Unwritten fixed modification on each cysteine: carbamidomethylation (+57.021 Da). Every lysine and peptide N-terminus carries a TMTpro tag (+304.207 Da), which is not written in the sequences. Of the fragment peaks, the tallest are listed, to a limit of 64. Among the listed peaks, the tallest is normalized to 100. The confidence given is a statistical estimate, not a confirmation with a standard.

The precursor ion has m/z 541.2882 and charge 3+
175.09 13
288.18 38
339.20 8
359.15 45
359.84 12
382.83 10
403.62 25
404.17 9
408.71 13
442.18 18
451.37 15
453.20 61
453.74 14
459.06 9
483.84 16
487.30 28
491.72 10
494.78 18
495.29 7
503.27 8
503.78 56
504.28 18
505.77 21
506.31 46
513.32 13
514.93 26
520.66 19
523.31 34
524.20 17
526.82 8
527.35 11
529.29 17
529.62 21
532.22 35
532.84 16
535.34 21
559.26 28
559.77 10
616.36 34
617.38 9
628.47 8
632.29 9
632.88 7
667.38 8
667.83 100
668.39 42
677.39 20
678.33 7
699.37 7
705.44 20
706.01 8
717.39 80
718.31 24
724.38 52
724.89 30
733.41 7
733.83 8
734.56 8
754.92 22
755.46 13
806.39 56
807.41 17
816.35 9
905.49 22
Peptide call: GWEEVTEQAIR 99%
Modified residues: only the fixed ones
Intensity explained: 54%
Backbone bonds with an ion: 8 of 10
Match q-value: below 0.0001
Protein match: Uracil-DNA glycosylase (ung, A0A291Q3C2)
Position in protein: 144-154
Interpreted peaks:
m/z 175.09: y1
m/z 288.18: y2
m/z 487.30: y4
m/z 616.36: y5
m/z 717.39: y6
m/z 408.71: y7++
m/z 677.39: b3
m/z 339.20: b3++
m/z 806.39: b4
m/z 905.49: b5
m/z 453.20: b5++
m/z 503.78: b6++
m/z 632.29: b8++
m/z 667.83: b9++
m/z 724.38: b10++
m/z 699.37: y6-H2O
m/z 494.78: b6-H2O++
m/z 559.26: b7-H2O++
m/z 359.15: y3 or y6++
m/z 535.34: prec-H2O+++
m/z 617.38: y5 isotope
m/z 678.33: b3 isotope
m/z 718.31: y6 isotope
m/z 807.41: b4 isotope

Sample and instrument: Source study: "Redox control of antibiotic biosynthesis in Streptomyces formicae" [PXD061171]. This one is from Streptomyces formicae. Sample conditions: material: whole-cell biomass; medium: SFM agar; time: 5 days growth. Digestion of the proteins employed trypsin. Fragmentation by CID; spectra measured on Orbitrap Eclipse. Fragment masses are of low resolution, good to about 0.5 m/z.